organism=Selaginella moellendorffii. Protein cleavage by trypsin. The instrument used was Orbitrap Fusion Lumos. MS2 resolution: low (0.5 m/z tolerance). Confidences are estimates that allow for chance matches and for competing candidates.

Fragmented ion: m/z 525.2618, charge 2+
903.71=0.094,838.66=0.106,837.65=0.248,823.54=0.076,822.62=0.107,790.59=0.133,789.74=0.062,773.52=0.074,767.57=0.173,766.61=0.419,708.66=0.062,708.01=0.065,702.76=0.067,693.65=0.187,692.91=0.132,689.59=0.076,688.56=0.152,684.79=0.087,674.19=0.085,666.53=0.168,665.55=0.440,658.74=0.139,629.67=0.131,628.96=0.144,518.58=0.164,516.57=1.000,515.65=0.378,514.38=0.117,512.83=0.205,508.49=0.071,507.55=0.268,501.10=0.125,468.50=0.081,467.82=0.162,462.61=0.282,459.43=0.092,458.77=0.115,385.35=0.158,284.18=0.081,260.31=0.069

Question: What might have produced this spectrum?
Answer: DPATFEELK
Confidence: confident

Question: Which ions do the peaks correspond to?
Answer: [(260.31, "y2"), (518.58, "y4"), (665.55, "y5"), (766.61, "y6"), (837.65, "y7"), (284.18, "b3"), (385.35, "b4"), (790.59, "b7"), (903.71, "b8"), (514.38, "b5-H2O"), (773.52, "b7-NH3"), (516.57, "p-H2O++"), (666.53, "y5 13C"), (767.57, "y6 13C"), (838.66, "y7 13C")]

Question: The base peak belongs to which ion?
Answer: m/z 516.57 is labelled p-H2O++, which refers to the whole peptide after loss of water.

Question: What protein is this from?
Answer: Chlorophyll a-b binding protein, chloroplastic (Lhcq-1, D8RZ61), residues 262 to 270 (shared; other genes: 1).

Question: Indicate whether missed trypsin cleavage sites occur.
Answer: No missed cleavages.